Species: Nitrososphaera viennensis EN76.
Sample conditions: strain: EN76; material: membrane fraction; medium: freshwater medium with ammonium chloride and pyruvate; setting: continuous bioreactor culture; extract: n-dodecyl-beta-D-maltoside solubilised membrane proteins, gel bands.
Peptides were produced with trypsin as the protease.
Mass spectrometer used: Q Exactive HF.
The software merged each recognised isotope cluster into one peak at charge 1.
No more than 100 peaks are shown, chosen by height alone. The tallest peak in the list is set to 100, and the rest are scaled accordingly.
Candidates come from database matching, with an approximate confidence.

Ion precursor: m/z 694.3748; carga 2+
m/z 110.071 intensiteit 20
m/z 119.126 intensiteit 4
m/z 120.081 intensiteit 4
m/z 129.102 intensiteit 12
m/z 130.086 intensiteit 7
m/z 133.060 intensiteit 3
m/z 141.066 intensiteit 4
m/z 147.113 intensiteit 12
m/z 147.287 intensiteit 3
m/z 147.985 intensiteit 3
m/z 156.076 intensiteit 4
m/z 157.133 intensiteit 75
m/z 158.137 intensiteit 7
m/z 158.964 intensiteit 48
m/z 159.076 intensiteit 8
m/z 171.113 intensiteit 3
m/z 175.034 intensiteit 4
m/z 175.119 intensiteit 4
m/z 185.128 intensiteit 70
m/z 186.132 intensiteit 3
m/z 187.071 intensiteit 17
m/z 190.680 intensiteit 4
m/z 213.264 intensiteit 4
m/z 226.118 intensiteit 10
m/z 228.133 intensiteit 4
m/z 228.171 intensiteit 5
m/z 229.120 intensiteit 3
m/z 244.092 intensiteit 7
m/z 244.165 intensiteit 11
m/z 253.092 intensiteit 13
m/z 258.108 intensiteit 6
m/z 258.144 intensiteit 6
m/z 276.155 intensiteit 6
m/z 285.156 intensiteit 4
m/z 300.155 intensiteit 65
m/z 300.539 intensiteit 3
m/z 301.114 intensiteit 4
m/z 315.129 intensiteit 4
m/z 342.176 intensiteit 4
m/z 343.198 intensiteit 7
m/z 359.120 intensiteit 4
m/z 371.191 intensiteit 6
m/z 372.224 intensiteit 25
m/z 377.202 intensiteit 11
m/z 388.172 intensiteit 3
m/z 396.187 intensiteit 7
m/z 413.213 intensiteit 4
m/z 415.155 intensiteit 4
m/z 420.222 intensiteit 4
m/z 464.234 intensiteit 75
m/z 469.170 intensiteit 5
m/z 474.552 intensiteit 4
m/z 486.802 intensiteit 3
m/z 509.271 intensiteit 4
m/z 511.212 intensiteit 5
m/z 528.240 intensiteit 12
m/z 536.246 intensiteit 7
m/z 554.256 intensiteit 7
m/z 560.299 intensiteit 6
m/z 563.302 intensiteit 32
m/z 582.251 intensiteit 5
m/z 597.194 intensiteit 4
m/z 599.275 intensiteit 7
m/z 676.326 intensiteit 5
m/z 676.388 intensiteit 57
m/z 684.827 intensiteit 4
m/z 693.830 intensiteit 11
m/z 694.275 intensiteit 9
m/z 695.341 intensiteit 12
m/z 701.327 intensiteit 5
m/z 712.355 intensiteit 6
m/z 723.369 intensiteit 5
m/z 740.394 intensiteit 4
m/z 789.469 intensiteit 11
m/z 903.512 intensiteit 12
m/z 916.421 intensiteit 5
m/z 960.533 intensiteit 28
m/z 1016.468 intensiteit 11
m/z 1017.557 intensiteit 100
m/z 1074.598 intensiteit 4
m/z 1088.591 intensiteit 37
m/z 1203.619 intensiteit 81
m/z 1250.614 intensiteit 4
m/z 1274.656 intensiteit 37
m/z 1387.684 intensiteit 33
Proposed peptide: IADAGGNILVSTEK
Probability correct: 0.99
Alternative assignments: n/a
Modified residues: none; Monoisotopic mass: 1386.7355 Da; Error: -0.3 ppm; Cleavages seen: 13 of 13; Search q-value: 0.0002; Protein match: histidine kinase (NVIE_021340, A0A060HSH1); Location: 141-154; Order not shown by the fragments: none
Ions assigned:
129.102 → y1-H2O
130.086 → y1-NH3
147.113 → y1
157.133 → a2
158.137 → a2 M+1
159.076 → AD-CO internal
185.128 → b2
186.132 → b2 M+1
187.071 → AD internal
228.133 → NI internal
244.092 → DAG internal
258.108 → ADA internal
258.144 → y2-H2O
276.155 → y2
285.156 → GNI internal
300.155 → b3
301.114 → DAGG internal
315.129 → ADAG internal
342.176 → GGNI internal
343.198 → a4
371.191 → b4
377.202 → y3
464.234 → y4
563.302 → y5
582.251 → b7-NH3
599.275 → b7
676.388 → y6
712.355 → b8
789.469 → y7
903.512 → y8
960.533 → y9
1017.557 → y10
1088.591 → y11
1203.619 → y12
1274.656 → y13